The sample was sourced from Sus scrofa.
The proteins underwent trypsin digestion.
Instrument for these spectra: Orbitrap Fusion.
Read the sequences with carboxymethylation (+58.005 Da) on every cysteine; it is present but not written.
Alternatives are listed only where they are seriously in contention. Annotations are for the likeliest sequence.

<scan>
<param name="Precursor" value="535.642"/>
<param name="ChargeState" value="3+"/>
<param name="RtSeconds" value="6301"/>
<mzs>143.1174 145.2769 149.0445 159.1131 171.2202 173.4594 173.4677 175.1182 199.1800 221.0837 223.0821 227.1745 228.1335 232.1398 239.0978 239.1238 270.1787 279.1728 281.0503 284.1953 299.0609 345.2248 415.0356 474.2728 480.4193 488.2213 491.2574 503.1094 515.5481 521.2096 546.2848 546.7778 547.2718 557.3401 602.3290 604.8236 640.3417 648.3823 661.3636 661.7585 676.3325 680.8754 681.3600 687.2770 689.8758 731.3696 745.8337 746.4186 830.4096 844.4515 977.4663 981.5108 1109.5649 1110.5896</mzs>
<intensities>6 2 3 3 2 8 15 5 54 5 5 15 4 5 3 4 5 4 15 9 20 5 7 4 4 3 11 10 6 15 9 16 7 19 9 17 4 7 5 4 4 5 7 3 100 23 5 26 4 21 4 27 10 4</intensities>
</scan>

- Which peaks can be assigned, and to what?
  y1 175.1182 | a2 199.1800 | b2 227.1745 | VQ internal 228.1335 | y2 232.1398 | GLV internal 270.1787 | b3 284.1953 | y3 345.2248 | y4 474.2728 | y8^2+ 491.2574 | y9-18^2+ 546.2848 | y9-17^2+ 546.7778 | y5 602.3290 | y10^2+ 604.8236 | y11^2+ 661.3636 | y12-18^2+ 680.8754 | y12-17^2+ 681.3600 | y12^2+ 689.8758 | y6 731.3696 | y13^2+ 746.4186 | y7 844.4515 | y8 981.5108 | y9 1109.5649

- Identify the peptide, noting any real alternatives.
  LLGLVQHLEQELGR (0.99)

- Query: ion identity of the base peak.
  The ion observed at m/z 689.8758 is y12^2+. It represents the last 12 residues (GLVQHLEQELGR), charge 2+.

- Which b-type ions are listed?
  b2 and b3.

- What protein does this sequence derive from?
  Sad1 and UNC84 domain containing 1 (SUN1, A0A8D1PZ32), residues 656 to 669; number of other genes with the same peptide: 56.